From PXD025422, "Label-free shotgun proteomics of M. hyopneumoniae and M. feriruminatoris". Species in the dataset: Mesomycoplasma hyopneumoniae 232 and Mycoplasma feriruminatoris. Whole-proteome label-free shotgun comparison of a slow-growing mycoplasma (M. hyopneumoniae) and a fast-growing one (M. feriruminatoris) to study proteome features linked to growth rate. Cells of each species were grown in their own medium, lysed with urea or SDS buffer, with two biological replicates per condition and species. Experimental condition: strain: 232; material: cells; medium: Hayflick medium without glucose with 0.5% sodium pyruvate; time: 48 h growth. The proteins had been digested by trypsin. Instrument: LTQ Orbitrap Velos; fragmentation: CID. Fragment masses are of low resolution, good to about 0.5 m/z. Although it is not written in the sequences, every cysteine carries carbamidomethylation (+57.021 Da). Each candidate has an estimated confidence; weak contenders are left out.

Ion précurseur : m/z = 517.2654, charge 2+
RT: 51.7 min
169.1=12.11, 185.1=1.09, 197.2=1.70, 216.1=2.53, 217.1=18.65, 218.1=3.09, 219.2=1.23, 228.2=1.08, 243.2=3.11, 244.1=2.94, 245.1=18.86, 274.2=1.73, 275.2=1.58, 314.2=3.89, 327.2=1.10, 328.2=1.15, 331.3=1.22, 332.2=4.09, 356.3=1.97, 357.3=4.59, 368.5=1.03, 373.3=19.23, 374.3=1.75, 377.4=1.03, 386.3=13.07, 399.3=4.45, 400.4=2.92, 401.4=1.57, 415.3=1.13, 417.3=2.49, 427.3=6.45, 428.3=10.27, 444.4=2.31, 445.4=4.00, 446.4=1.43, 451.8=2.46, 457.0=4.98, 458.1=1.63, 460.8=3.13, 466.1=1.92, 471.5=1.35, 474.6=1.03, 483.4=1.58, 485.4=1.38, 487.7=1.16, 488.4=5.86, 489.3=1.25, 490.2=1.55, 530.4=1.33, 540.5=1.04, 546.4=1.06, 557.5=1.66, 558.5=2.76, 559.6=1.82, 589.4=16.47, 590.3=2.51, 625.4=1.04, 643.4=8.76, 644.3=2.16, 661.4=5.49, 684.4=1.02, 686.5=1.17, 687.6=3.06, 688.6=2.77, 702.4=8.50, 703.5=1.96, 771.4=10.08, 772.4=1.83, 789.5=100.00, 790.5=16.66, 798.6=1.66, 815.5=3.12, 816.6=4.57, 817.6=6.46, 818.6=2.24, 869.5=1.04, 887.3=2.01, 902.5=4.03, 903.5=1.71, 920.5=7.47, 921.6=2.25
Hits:
1) IMSLTDPEK (very high, 99%)
Modifications: none | Chemical formula: C44H76N10O16S | Monoisotopic mass: 1032.5161 Da | Precursor mass error: +0.1 ppm | Share of listed intensity explained: 72% | Protein: Tryptophan--tRNA ligase (trpS, Q5ZZU8)
Annotated peaks: 373.3 (y3), 488.4 (y4), 589.4 (y5), 702.4 (y6), 789.5 (y7), 920.5 (y8), 460.8 (y8²⁺), 245.1 (b2), 332.2 (b3), 445.4 (b4), 661.4 (b6), 887.3 (b8), 771.4 (y7-H2O), 386.3 (y7-H2O²⁺), 902.5 (y8-H2O), 314.2 (b3-H2O), 427.3 (b4-H2O), 428.3 (b4-NH3), 643.4 (b6-H2O), 217.1 (a2), 374.3 (y3 13C), 446.4 (b4 13C), 489.3 (y4 13C), 590.3 (y5 13C), 644.3 (b6-H2O 13C), 703.5 (y6 13C), 790.5 (y7 13C), 903.5 (y8-H2O 13C), 921.6 (y8 13C)